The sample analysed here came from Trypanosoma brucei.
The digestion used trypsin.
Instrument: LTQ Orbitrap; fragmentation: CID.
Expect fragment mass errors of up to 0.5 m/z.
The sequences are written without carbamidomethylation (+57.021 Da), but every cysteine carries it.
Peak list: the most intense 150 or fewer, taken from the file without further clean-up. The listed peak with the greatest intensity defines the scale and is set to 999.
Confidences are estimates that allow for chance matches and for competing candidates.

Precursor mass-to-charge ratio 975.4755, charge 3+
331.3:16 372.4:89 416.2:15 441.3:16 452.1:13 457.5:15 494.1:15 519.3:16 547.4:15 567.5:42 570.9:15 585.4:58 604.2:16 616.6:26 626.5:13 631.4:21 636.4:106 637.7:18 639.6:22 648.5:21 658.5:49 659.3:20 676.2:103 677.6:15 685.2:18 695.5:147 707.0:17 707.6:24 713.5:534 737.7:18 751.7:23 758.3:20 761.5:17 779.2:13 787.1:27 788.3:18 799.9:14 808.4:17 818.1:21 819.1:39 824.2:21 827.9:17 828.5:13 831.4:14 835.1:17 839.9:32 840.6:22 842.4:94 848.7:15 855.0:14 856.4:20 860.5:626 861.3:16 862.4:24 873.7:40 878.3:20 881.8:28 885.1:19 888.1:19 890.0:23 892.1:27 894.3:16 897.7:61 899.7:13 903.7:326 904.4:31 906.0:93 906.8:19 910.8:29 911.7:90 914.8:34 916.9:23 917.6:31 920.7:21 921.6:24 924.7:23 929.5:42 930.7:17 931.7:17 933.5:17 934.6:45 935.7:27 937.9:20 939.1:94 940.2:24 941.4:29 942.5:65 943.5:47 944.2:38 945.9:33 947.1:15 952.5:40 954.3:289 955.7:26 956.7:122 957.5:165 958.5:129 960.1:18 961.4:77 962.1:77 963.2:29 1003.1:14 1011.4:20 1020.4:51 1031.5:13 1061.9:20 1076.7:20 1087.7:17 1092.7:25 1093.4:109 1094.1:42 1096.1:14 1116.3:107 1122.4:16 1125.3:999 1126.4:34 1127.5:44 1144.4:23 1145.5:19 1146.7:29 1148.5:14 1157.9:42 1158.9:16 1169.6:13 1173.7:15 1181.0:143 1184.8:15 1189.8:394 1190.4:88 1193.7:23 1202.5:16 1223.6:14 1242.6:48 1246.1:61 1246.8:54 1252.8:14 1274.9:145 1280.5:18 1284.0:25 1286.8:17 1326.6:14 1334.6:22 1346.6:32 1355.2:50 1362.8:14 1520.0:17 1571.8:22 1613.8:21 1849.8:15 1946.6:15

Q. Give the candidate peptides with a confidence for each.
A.
1) TDCGLEPLVEGAKGEQM[Oxidation]TAGLDGYIKR, 0.99

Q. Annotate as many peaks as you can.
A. [(636.4, "y5"), (676.2, "b6"), (842.4, "y15++"), (903.7, "y25+++"), (906.0, "y17++"), (911.7, "b26-H2O+++"), (921.6, "y8"), (957.5, "a9"), (1093.4, "y10"), (1116.3, "y21-H2O++"), (1125.3, "y21++"), (1181.0, "y22-NH3++ or y22-H2O++"), (1189.8, "y22++"), (1242.6, "b12"), (1274.9, "y24++")]

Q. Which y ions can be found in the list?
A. y5, y8, y10, y15, y17, y21, y22, y24 and y25.

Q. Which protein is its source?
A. Fructose-bisphosphate aldolase, glycosomal (ALD, P07752), residues 118 to 144.